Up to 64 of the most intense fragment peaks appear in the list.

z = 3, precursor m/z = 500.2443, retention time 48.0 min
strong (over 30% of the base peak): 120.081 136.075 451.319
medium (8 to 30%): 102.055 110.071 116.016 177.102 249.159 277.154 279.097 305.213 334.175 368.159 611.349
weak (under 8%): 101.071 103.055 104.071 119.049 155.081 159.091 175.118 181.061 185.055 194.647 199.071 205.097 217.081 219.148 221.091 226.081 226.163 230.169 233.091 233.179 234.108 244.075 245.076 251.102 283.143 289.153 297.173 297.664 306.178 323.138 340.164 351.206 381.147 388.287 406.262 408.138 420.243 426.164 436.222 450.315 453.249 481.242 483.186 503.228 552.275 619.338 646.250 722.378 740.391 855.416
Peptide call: IYGFYDEC(+57.02)K(+304.21)
Probability correct: 0.99
Modified residues: carbamidomethylation on C8 and a TMTpro tag on K9; Molecular formula: C63[13C]7H100N12[15N]2O20S; Calculated mass: 1497.7135 Da; Error: -1.6 ppm; Share of listed intensity explained: 78%; Cleavages seen: 7 of 8; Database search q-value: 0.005; Measured neutral mass: 1497.711 Da
Interpreted peaks: {"imm(E)": 102.055, "imm(F)": 120.081, "imm(Y)": 136.075, "internal GF-CO": 177.102, "internal GF": 205.097, "internal DE-CO": 217.081, "internal YG": 221.091, "y1++": 226.163, "internal DE": 245.076, "a2+": 249.159, "internal YD-CO": 251.102, "b2+": 277.154, "internal YD": 279.097, "y2-NH3++": 297.664, "intact tag": 305.213, "y2++": 306.178, "b3+": 334.175, "internal YGF": 368.159, "internal YDE": 408.138, "internal FYD": 426.164, "y1+": 451.319, "a4+": 453.249, "b4+": 481.242, "internal GFYD": 483.186, "y2+": 611.349, "y3-H2O+": 722.378, "y3+": 740.391, "y4+": 855.416}

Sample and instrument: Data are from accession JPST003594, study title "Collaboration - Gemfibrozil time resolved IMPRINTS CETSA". This one is from Homo sapiens. Time-resolved IMPRINTS-CETSA (thermal shift proteomics) study of PC3 prostate cancer cells treated with 1 mM gemfibrozil, to find proteins whose thermal stability changes over time after treatment. DMSO control and four treatment times (30 min, 2 h, 6 h, 12 h) in three biological replicates were TMT16-multiplexed per heating temperature and fractionated before LC-MS. The sample: strain: PC3; fraction: 7. Peptides were produced with trypsin as the protease. The measurements used Q Exactive as the mass spectrometer and HCD for fragmentation.